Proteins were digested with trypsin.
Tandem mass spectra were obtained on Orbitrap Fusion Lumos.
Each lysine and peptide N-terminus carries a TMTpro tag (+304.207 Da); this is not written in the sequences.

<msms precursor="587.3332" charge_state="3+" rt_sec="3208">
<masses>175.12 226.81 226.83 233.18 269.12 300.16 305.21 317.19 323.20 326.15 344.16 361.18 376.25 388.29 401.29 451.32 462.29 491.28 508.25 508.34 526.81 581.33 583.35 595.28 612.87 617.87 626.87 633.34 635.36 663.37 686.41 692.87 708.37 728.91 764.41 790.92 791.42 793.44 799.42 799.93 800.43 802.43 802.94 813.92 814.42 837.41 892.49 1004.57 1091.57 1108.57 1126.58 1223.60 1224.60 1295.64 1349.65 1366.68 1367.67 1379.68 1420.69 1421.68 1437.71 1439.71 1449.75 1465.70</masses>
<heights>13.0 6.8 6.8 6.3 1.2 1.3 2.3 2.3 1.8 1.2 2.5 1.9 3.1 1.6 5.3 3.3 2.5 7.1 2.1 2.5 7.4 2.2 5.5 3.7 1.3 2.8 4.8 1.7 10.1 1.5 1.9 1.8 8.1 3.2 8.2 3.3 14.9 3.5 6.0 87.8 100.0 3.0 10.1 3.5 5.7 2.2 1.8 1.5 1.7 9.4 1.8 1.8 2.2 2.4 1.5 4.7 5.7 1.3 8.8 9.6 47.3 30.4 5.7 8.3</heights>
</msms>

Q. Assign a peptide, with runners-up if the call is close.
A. ADKELSFGER, 99%

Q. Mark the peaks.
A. y1 (175.12); y3 (361.18); y4 (508.25); y5 (595.28); y6 (708.37); y7 (837.41); y8 2+ (635.36); y9 2+ (692.87); b1 (376.25); b2 (491.28); b3 2+ (462.29); b4 2+ (526.81); b5 2+ (583.35); b6 2+ (626.87); b9 2+ (793.44); y3-NH3 (344.16); b6-H2O 2+ (617.87); p-H2O 3+ (581.33); whole tag (305.21)

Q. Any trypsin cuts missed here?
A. 1 in total, after K3.